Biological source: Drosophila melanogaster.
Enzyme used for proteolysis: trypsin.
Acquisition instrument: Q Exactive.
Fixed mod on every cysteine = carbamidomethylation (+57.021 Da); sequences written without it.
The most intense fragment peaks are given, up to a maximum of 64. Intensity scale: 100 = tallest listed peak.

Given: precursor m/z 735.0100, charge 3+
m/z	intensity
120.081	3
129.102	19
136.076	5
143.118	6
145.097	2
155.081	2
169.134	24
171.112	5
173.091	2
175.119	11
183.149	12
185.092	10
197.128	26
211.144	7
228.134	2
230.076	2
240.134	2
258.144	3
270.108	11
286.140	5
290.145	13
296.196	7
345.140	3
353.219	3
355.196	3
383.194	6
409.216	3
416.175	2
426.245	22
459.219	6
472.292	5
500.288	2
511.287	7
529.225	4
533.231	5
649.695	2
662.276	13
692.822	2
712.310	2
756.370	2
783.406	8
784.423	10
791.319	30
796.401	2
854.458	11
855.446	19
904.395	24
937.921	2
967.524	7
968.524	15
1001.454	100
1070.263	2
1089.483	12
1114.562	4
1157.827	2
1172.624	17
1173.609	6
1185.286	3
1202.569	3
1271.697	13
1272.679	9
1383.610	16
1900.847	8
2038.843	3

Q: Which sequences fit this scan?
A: [Acetyl]-AATQDYKPGDIPLEEQDDR
Match confidence: 99%

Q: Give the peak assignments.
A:
1001.454,y8
791.319,y6
904.395,y7
290.145,y2
662.276,y5
1089.483,b10
183.149,internal IP-CO
175.119,y1
270.108,internal PGD
185.092,b2
1900.847,y16-NH3
211.144,internal IP
459.219,b8^2+
383.194,internal PGDI
533.231,y4
286.140,b3
136.076,immonium Y
529.225,b5
345.140,internal TQD
1202.569,b11
258.144,a3
416.175,internal ATQD
155.081,internal PG
712.310,internal PLEEQD
145.097,internal AT-CO
756.370,y13^2+
173.091,internal AT

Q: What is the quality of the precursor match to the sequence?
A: Compared with the calculated m/z (735.0098), the error amounts to +0.2 ppm.